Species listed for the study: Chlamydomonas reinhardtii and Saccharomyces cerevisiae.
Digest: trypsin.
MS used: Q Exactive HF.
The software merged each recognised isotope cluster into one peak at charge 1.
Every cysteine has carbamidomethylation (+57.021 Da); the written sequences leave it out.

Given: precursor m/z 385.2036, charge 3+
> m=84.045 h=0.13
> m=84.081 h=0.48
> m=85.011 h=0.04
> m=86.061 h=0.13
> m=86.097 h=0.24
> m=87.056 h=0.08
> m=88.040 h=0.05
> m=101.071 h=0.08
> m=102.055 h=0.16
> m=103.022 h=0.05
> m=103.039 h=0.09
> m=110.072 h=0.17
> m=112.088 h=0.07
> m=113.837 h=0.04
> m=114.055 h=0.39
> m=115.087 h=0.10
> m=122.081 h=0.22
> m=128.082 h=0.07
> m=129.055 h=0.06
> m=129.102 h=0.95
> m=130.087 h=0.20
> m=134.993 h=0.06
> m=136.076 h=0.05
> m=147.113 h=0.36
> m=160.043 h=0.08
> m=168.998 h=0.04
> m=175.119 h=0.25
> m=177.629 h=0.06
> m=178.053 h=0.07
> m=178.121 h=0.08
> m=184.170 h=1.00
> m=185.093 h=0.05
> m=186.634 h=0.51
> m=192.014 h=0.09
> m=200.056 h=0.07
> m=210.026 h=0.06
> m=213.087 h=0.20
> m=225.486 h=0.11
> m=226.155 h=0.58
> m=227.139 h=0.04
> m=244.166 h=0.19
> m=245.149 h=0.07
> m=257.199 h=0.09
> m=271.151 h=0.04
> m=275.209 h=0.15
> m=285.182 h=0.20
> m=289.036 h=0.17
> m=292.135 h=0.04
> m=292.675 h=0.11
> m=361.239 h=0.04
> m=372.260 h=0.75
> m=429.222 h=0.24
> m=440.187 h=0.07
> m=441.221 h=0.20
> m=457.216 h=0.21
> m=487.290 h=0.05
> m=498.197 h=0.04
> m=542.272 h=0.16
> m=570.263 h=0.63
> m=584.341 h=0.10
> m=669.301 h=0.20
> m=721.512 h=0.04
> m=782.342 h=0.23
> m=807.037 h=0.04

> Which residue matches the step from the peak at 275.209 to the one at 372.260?
Gap: 97.051 | Match: proline (P) | Residue mass: 97.053

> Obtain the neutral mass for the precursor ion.
The value is 1152.589 Da, the product of (m/z − 1.00728) and 3.

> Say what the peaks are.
{"147.113": "y1+", "275.209": "y2+", "372.260": "y3+", "186.634": "y3++", "487.290": "y4+", "584.341": "y5+", "292.675": "y5++", "114.055": "b1+", "441.221": "b4+", "570.263": "b5+", "782.342": "b7+", "129.102": "y1-H2O+", "130.087": "y1-NH3+", "257.199": "y2-H2O+", "178.121": "y3-NH3++", "86.061": "a1+", "542.272": "a5+", "457.216": "int(NRGE)", "84.045": "imm(E-H2O)", "84.081": "imm(K-NH3)", "87.056": "imm(N)", "88.040": "imm(D)", "102.055": "imm(E)", "112.088": "imm(R-NH3)"}

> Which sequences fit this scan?
(+42.01)-ANRGEPDPKK
Certainty: 0.99
Not ruled out: none